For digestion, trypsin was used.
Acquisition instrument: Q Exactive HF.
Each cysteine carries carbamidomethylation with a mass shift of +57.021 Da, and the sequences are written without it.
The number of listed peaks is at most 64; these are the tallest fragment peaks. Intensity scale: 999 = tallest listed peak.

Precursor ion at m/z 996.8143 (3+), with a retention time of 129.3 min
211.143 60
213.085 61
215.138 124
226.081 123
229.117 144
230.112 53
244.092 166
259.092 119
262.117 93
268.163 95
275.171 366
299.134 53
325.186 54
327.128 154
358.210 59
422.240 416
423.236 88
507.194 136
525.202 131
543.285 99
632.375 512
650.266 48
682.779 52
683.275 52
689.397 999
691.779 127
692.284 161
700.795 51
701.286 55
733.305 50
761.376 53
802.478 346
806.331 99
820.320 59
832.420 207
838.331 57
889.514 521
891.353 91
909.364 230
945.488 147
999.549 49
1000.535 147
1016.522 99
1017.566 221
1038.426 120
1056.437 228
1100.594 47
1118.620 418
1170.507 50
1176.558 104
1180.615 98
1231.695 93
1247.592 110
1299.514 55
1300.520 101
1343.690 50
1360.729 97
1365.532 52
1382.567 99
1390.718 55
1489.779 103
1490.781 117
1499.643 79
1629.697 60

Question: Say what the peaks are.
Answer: 275.17 y_3+, 422.24 y_4+, 268.16 y_5++, 632.38 y_6+, 689.40 y_7+, 802.48 y_8+, 889.51 y_9+, 1017.57 y_10+, 1118.62 y_11+, 1231.70 y_12+, 1360.73 y_13+, 1489.78 y_14+, 244.09 b_2+, 525.20 b_5+, 838.33 b_8+, 909.36 b_9+, 1056.44 b_10+, 1299.51 b_12+, 650.27 b_12++, 700.80 b_13++, 1499.64 b_14+, 999.55 y_10-H2O+, 1000.54 y_10-NH3+, 1100.59 y_11-H2O+, 226.08 b_2-H2O+, 507.19 b_5-H2O+, 820.32 b_8-H2O+, 891.35 b_9-H2O+, 1038.43 b_10-H2O+, 1382.57 b_13-H2O+, 691.78 b_13-H2O++, 692.28 b_13-NH3++, 806.33 b_15-NH3++, 1170.51 b_22-NH3++, 211.14 int(PL), 215.14 int(LT), 229.12 int(VE), 230.11 int(TQ), 259.09 int(EE), 262.12 int(FN), 358.21 int(PLF), 1490.78 y_14+ 13C

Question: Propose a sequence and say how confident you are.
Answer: ENGHSPSEAFNETVEELTQSLGPLFGAK (near certain, 99%)

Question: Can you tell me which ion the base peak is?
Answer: m/z 689.397 is due to y_7+, that is, the last 7 residues (GPLFGAK), charge 1+.

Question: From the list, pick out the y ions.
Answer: y3, y4, y5, y6, y7, y8, y9, y10, y11, y12, y13 and y14.

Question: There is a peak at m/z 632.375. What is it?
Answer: m/z 632.375 is y_6+: the last 6 residues (PLFGAK), charge 1+.

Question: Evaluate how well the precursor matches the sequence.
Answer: Since the calculated m/z is 996.8122, the error works out to +2.1 ppm.